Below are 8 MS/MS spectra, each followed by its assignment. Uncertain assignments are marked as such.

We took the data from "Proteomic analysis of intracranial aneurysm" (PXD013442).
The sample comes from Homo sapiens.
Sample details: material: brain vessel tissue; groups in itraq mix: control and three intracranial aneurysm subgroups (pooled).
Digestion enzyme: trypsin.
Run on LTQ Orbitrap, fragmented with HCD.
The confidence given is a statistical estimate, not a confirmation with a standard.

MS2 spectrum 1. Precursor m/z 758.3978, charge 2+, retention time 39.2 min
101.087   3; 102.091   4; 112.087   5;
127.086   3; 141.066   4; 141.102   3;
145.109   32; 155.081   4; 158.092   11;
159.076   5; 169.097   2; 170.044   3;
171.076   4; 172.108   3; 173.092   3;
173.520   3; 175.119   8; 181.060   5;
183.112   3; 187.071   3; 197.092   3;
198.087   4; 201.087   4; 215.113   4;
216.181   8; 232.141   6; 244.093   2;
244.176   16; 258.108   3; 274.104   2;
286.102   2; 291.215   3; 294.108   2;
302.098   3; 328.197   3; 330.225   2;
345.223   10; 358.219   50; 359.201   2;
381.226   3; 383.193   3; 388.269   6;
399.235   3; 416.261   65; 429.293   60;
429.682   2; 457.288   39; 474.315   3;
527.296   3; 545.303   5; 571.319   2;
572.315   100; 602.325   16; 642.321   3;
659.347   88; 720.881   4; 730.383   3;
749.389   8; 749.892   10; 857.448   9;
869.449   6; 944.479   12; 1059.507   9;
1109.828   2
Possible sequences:
1. [iTRAQ4plex]-VNVDE[Carbamidomethyl]VGGEALGR | 75%
Fragment annotation:
101.087   3 = none; 102.091   4 = none; 112.087   5 = immonium R-NH3;
127.086   3 = none; 141.066   4 = none; 141.102   3 = none;
145.109   32 = cleaved tag; 155.081   4 = none; 158.092   11 = y1-NH3;
159.076   5 = internal GE-CO; 169.097   2 = none; 170.044   3 = none;
171.076   4 = none; 172.108   3 = none; 173.092   3 = internal EA-CO;
173.520   3 = none; 175.119   8 = y1; 181.060   5 = none;
183.112   3 = none; 187.071   3 = internal GE; 197.092   3 = none;
198.087   4 = none; 201.087   4 = internal EA; 215.113   4 = y2-NH3;
216.181   8 = a1; 232.141   6 = y2; 244.093   2 = internal GGE;
244.176   16 = b1; 258.108   3 = internal GEA; 274.104   2 = internal DE[Carbamidomethyl]-CO;
286.102   2 = none; 291.215   3 = none; 294.108   2 = none;
302.098   3 = internal DE[Carbamidomethyl]; 328.197   3 = y3-NH3; 330.225   2 = a2;
345.223   10 = y3; 358.219   50 = b2; 359.201   2 = none;
381.226   3 = none; 383.193   3 = none; 388.269   6 = none;
399.235   3 = y4-NH3; 416.261   65 = y4; 429.293   60 = a3;
429.682   2 = none; 457.288   39 = b3; 474.315   3 = none;
527.296   3 = y5-H2O; 545.303   5 = y5; 571.319   2 = none;
572.315   100 = b4; 602.325   16 = y6; 642.321   3 = y7-NH3;
659.347   88 = y7; 720.881   4 = none; 730.383   3 = none;
749.389   8 = precursor-H2O²⁺; 749.892   10 = precursor-H2O²⁺ isotope; 857.448   9 = b6;
869.449   6 = none; 944.479   12 = y9; 1059.507   9 = y10;
1109.828   2 = none

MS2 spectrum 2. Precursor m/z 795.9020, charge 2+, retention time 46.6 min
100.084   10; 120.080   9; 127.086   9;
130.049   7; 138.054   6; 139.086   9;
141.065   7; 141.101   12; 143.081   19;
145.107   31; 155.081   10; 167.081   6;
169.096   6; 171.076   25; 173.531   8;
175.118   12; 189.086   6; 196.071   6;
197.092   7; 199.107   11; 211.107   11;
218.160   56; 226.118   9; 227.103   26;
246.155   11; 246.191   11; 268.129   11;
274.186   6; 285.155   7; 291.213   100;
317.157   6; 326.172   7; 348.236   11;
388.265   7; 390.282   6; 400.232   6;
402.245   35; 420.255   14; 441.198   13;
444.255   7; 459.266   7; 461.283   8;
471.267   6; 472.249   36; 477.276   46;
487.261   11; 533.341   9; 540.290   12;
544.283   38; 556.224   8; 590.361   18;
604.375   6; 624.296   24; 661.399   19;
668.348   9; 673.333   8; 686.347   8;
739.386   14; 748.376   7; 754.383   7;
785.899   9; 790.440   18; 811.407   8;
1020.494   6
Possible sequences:
1. [iTRAQ4plex]-TPEVDDEALE[Carbamidomethyl]K[iTRAQ4plex] | 70%
Fragment annotation:
100.084   10 = none; 120.080   9 = none; 127.086   9 = none;
130.049   7 = none; 138.054   6 = none; 139.086   9 = none;
141.065   7 = none; 141.101   12 = none; 143.081   19 = none;
145.107   31 = cleaved tag; 155.081   10 = none; 167.081   6 = none;
169.096   6 = none; 171.076   25 = none; 173.531   8 = none;
175.118   12 = none; 189.086   6 = none; 196.071   6 = none;
197.092   7 = none; 199.107   11 = none; 211.107   11 = none;
218.160   56 = a1; 226.118   9 = none; 227.103   26 = none;
246.155   11 = b1; 246.191   11 = none; 268.129   11 = none;
274.186   6 = y1-NH3; 285.155   7 = none; 291.213   100 = y1;
317.157   6 = none; 326.172   7 = internal PEV; 348.236   11 = none;
388.265   7 = none; 390.282   6 = none; 400.232   6 = none;
402.245   35 = none; 420.255   14 = none; 441.198   13 = internal PEVD;
444.255   7 = a3; 459.266   7 = y2-H2O; 461.283   8 = none;
471.267   6 = none; 472.249   36 = b3; 477.276   46 = y2;
487.261   11 = none; 533.341   9 = none; 540.290   12 = none;
544.283   38 = none; 556.224   8 = internal PEVDD; 590.361   18 = y3;
604.375   6 = none; 624.296   24 = none; 661.399   19 = y4;
668.348   9 = none; 673.333   8 = y10²⁺; 686.347   8 = b5;
739.386   14 = none; 748.376   7 = none; 754.383   7 = none;
785.899   9 = none; 790.440   18 = y5; 811.407   8 = none;
1020.494   6 = y7

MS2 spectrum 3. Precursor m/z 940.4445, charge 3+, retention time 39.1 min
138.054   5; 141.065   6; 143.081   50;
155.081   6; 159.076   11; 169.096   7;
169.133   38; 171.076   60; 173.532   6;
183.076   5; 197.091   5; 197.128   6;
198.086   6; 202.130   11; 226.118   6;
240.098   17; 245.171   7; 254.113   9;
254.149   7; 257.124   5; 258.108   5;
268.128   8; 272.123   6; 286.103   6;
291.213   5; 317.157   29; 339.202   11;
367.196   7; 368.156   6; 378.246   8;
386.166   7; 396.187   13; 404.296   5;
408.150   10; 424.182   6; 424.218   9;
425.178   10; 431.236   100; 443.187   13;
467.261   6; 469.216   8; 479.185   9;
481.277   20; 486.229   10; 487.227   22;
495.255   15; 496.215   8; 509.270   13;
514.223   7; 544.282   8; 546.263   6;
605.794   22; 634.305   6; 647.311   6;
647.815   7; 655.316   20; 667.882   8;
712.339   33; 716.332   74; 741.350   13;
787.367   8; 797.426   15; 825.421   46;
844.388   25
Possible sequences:
1. [iTRAQ4plex]-GDP[Oxidation]GPAGLP[Oxidation]GSQGAP[Oxidation]GTP[Oxidation]GPVGAP[Oxidation]GDAGQR | 35%
Fragment annotation:
138.054   5 = none; 141.065   6 = internal GT-H2O; 143.081   50 = internal P[Oxidation]G-CO;
155.081   6 = internal GP; 159.076   11 = internal GT; 169.096   7 = internal PA;
169.133   38 = internal PV-CO; 171.076   60 = internal P[Oxidation]G; 173.532   6 = none;
183.076   5 = none; 197.091   5 = none; 197.128   6 = internal PV;
198.086   6 = none; 202.130   11 = b1; 226.118   6 = internal GPA;
240.098   17 = internal P[Oxidation]GS-H2O; 245.171   7 = none; 254.113   9 = internal P[Oxidation]GT-H2O;
254.149   7 = internal GPV; 257.124   5 = internal QGA; 258.108   5 = internal P[Oxidation]GS;
268.128   8 = internal P[Oxidation]GP; 272.123   6 = internal P[Oxidation]GT; 286.103   6 = internal DP[Oxidation]G;
291.213   5 = none; 317.157   29 = b2; 339.202   11 = internal PAGL;
367.196   7 = internal P[Oxidation]GPV; 368.156   6 = none; 378.246   8 = none;
386.166   7 = internal P[Oxidation]GSQ; 396.187   13 = internal P[Oxidation]GPAG; 404.296   5 = none;
408.150   10 = none; 424.182   6 = none; 424.218   9 = internal P[Oxidation]GPVG;
425.178   10 = none; 431.236   100 = y4; 443.187   13 = internal P[Oxidation]GSQG;
467.261   6 = none; 469.216   8 = b4-H2O; 479.185   9 = none;
481.277   20 = none; 486.229   10 = none; 487.227   22 = b4;
495.255   15 = internal P[Oxidation]GPVGA; 496.215   8 = none; 509.270   13 = internal P[Oxidation]GPAGL;
514.223   7 = internal P[Oxidation]GSQGA; 544.282   8 = none; 546.263   6 = y5;
605.794   22 = y13²⁺; 634.305   6 = none; 647.311   6 = y14-H2O²⁺;
647.815   7 = y14-H2O²⁺ isotope; 655.316   20 = b6; 667.882   8 = none;
712.339   33 = b7; 716.332   74 = y7; 741.350   13 = y16²⁺;
787.367   8 = y8; 797.426   15 = a8; 825.421   46 = b8;
844.388   25 = y9

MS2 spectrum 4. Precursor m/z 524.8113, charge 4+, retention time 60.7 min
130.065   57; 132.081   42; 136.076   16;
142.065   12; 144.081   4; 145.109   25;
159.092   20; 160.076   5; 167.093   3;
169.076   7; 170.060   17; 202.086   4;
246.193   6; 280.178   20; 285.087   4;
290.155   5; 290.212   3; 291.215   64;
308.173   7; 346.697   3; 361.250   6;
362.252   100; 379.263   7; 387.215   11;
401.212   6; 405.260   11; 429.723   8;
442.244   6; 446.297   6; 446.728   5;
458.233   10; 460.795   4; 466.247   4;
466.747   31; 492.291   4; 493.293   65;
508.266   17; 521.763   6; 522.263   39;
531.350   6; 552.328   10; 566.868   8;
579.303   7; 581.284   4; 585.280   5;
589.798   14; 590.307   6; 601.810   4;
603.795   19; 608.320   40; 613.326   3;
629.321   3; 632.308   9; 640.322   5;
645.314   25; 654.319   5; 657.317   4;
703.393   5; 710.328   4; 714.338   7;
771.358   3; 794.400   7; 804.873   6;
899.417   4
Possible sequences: unassigned

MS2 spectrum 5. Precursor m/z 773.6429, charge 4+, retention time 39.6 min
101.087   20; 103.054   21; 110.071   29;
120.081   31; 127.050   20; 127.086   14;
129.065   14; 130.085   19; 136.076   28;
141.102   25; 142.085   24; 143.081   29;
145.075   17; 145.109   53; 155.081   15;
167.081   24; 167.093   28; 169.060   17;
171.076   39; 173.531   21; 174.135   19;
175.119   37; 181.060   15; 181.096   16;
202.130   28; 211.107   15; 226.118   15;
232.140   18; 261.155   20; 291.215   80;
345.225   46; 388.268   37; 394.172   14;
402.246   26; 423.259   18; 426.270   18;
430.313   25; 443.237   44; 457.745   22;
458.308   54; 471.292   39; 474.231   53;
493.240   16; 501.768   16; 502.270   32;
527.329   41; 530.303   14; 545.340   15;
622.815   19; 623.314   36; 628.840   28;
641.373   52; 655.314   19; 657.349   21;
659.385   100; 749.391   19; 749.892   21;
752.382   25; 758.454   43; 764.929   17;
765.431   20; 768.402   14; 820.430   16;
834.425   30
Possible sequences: unknown

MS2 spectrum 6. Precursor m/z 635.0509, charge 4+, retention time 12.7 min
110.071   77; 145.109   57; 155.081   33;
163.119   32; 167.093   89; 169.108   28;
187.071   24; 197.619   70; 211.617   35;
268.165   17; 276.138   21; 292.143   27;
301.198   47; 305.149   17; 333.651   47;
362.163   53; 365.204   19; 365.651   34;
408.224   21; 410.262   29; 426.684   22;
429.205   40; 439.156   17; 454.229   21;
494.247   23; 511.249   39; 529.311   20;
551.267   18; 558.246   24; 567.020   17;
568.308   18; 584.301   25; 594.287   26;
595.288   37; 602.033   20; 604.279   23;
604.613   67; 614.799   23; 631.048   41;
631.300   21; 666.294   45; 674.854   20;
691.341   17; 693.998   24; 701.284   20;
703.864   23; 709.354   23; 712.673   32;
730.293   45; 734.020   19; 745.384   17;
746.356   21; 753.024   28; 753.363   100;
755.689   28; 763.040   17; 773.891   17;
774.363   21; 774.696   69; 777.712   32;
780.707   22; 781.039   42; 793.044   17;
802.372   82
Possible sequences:
1. [iTRAQ4plex]-M[Oxidation]HEGDEGPGH[Carbamidomethyl]HHK[iTRAQ4plex]PGLGEGTP | 15%
2. [iTRAQ4plex]-M[Oxidation]HEGDEGPGHH[Carbamidomethyl]HK[iTRAQ4plex]PGLGEGTP | 15%
3. [iTRAQ4plex]-M[Oxidation]HEGDEGPGHHH[Carbamidomethyl]K[iTRAQ4plex]PGLGEGTP | 5%
Localization is not certain.
Fragment annotation, taking the likeliest candidate:
110.071   77 = immonium H; 145.109   57 = cleaved tag; 155.081   33 = none;
163.119   32 = none; 167.093   89 = none; 169.108   28 = none;
187.071   24 = none; 197.619   70 = none; 211.617   35 = none;
268.165   17 = none; 276.138   21 = none; 292.143   27 = b1;
301.198   47 = none; 305.149   17 = none; 333.651   47 = none;
362.163   53 = none; 365.204   19 = b2-CH4SO; 365.651   34 = b5²⁺;
408.224   21 = none; 410.262   29 = none; 426.684   22 = none;
429.205   40 = b2; 439.156   17 = none; 454.229   21 = none;
494.247   23 = b3-CH4SO; 511.249   39 = none; 529.311   20 = none;
551.267   18 = b4-CH4SO; 558.246   24 = b3; 567.020   17 = none;
568.308   18 = none; 584.301   25 = none; 594.287   26 = none;
595.288   37 = none; 602.033   20 = none; 604.279   23 = b13³⁺;
604.613   67 = none; 614.799   23 = none; 631.048   41 = none;
631.300   21 = none; 666.294   45 = b5-CH4SO; 674.854   20 = none;
691.341   17 = none; 693.998   24 = none; 701.284   20 = b11²⁺;
703.864   23 = none; 709.354   23 = y8-H2O; 712.673   32 = none;
730.293   45 = b5; 734.020   19 = none; 745.384   17 = none;
746.356   21 = none; 753.024   28 = none; 753.363   100 = none;
755.689   28 = none; 763.040   17 = none; 773.891   17 = none;
774.363   21 = b19³⁺; 774.696   69 = none; 777.712   32 = none;
780.707   22 = none; 781.039   42 = none; 793.044   17 = none;
802.372   82 = none

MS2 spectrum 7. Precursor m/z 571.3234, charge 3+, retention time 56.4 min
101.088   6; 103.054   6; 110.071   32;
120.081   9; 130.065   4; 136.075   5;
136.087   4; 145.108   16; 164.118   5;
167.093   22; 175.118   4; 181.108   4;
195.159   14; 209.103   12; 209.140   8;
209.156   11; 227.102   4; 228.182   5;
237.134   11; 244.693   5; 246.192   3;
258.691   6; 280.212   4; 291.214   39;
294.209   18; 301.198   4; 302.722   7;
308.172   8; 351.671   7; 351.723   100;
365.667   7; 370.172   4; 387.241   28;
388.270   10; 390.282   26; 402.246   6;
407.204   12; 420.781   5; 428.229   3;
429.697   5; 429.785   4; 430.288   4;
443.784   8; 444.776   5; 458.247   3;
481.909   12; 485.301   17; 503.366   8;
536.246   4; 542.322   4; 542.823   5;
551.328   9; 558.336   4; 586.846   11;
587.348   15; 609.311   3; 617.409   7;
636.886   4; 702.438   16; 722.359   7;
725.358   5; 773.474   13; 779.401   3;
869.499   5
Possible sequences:
1. [iTRAQ4plex]-K[iTRAQ4plex]VADALTNAVAHVD | 99%
Fragment annotation:
101.088   6 = none; 103.054   6 = none; 110.071   32 = immonium H;
120.081   9 = none; 130.065   4 = none; 136.075   5 = none;
136.087   4 = none; 145.108   16 = cleaved tag; 164.118   5 = none;
167.093   22 = none; 175.118   4 = none; 181.108   4 = internal AH-CO;
195.159   14 = none; 209.103   12 = internal AH; 209.140   8 = internal HV-CO;
209.156   11 = b1²⁺; 227.102   4 = none; 228.182   5 = none;
237.134   11 = internal HV; 244.693   5 = none; 246.192   3 = none;
258.691   6 = b2²⁺; 280.212   4 = none; 291.214   39 = none;
294.209   18 = b3²⁺; 301.198   4 = none; 302.722   7 = none;
308.172   8 = internal VAH; 351.671   7 = none; 351.723   100 = b4²⁺;
365.667   7 = none; 370.172   4 = y3; 387.241   28 = b5²⁺;
388.270   10 = none; 390.282   26 = none; 402.246   6 = none;
407.204   12 = none; 420.781   5 = none; 428.229   3 = none;
429.697   5 = none; 429.785   4 = none; 430.288   4 = none;
443.784   8 = b6²⁺; 444.776   5 = none; 458.247   3 = none;
481.909   12 = none; 485.301   17 = b7-H2O²⁺; 503.366   8 = none;
536.246   4 = none; 542.322   4 = b8-H2O²⁺; 542.823   5 = b8-H2O²⁺ isotope;
551.328   9 = b8²⁺; 558.336   4 = none; 586.846   11 = b9²⁺;
587.348   15 = b9²⁺ isotope; 609.311   3 = none; 617.409   7 = none;
636.886   4 = none; 702.438   16 = b4; 722.359   7 = none;
725.358   5 = y7; 773.474   13 = b5; 779.401   3 = none;
869.499   5 = none

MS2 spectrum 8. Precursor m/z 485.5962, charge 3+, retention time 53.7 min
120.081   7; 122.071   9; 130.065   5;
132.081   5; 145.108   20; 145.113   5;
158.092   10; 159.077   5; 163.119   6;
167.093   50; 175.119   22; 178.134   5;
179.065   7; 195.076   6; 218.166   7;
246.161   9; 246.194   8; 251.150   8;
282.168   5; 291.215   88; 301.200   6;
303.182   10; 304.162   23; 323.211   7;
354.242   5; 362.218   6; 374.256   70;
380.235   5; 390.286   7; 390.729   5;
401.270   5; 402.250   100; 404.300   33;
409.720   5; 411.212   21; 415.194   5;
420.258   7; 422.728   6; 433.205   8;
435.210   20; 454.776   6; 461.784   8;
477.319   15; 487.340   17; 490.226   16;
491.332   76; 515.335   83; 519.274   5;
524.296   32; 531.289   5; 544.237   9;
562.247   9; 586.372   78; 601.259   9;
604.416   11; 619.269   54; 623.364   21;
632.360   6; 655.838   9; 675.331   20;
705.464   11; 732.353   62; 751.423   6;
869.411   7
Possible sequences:
1. [iTRAQ4plex]-TGVLAHLE[Carbamidomethyl]EER | 35%
2. [iTRAQ4plex]-TGVLAH[Carbamidomethyl]LEEER | 20%
3. [iTRAQ4plex]-TGVLAHLEE[Carbamidomethyl]ER | 20%
Localization is not certain.
Fragment annotation, taking the likeliest candidate:
120.081   7 = none; 122.071   9 = none; 130.065   5 = none;
132.081   5 = none; 145.108   20 = cleaved tag; 145.113   5 = none;
158.092   10 = y1-NH3; 159.077   5 = none; 163.119   6 = none;
167.093   50 = none; 175.119   22 = y1; 178.134   5 = none;
179.065   7 = none; 195.076   6 = none; 218.166   7 = a1;
246.161   9 = b1; 246.194   8 = none; 251.150   8 = internal HL;
282.168   5 = none; 291.215   88 = none; 301.200   6 = none;
303.182   10 = b2; 304.162   23 = y2; 323.211   7 = none;
354.242   5 = none; 362.218   6 = b6²⁺; 374.256   70 = a3;
380.235   5 = none; 390.286   7 = none; 390.729   5 = none;
401.270   5 = none; 402.250   100 = b3; 404.300   33 = none;
409.720   5 = none; 411.212   21 = none; 415.194   5 = y3-H2O;
420.258   7 = none; 422.728   6 = none; 433.205   8 = y3;
435.210   20 = y6²⁺; 454.776   6 = none; 461.784   8 = none;
477.319   15 = none; 487.340   17 = a4; 490.226   16 = none;
491.332   76 = none; 515.335   83 = b4; 519.274   5 = none;
524.296   32 = none; 531.289   5 = none; 544.237   9 = none;
562.247   9 = none; 586.372   78 = b5; 601.259   9 = y4-H2O;
604.416   11 = none; 619.269   54 = y4; 623.364   21 = none;
632.360   6 = none; 655.838   9 = none; 675.331   20 = none;
705.464   11 = none; 732.353   62 = y5; 751.423   6 = none;
869.411   7 = y6